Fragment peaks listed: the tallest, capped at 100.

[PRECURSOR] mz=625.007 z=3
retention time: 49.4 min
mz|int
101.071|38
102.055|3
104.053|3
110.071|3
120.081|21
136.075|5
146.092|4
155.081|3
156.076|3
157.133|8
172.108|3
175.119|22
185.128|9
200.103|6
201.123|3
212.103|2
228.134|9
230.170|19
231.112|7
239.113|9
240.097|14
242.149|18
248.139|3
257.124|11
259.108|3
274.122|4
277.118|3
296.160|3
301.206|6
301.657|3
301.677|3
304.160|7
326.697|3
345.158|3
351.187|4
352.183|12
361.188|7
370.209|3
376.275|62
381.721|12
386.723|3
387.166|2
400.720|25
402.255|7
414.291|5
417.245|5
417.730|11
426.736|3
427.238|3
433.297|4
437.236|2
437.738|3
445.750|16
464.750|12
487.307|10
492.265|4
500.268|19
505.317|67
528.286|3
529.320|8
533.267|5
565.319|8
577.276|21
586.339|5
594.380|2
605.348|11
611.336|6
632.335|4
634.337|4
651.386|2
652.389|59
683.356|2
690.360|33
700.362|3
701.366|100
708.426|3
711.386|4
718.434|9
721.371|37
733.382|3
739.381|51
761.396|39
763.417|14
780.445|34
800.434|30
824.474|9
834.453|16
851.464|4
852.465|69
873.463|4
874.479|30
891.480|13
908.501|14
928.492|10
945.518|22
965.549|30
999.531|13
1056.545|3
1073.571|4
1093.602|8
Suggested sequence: [TMT6plex]-ALDGDVQALALC[Carbamidomethyl]IER (99%)
Modifications: a TMT 6/10/11-plex tag on the N-terminus and carbamidomethylation on C12 | Intensity explained: 34% | Precursor neutral mass: 1871.999 Da | Residues the ladder does not order: none
What each peak is: {"imm Q": 101.071, "imm E": 102.055, "y(1)": 175.119, "whole tag": 230.170, "b(1)": 301.206, "y(2)": 304.160, "int. ALC[Carbamidomethyl]": 345.158, "b(2)": 414.291, "y(3)": 417.245, "y(8)-NH3++": 464.750, "y(9)-H2O++": 528.286, "b(3)": 529.320, "y(4)": 577.276, "b(4)": 586.339, "b(5)-H2O": 683.356, "y(5)": 690.360, "b(5)": 701.366, "y(6)": 761.396, "b(6)": 800.434, "y(7)": 874.479, "b(7)": 928.492, "y(8)": 945.518, "b(8)": 999.531, "y(9)-NH3": 1056.545, "y(9)": 1073.571}

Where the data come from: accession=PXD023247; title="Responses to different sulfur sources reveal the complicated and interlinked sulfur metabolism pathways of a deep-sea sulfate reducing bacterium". Organism of origin: Oceanidesulfovibrio marinus. Sample details: run type: fraction series; strain: CS1; material: cells. Protease: trypsin. Fragmentation was carried out by HCD, with Q Exactive Plus as the instrument.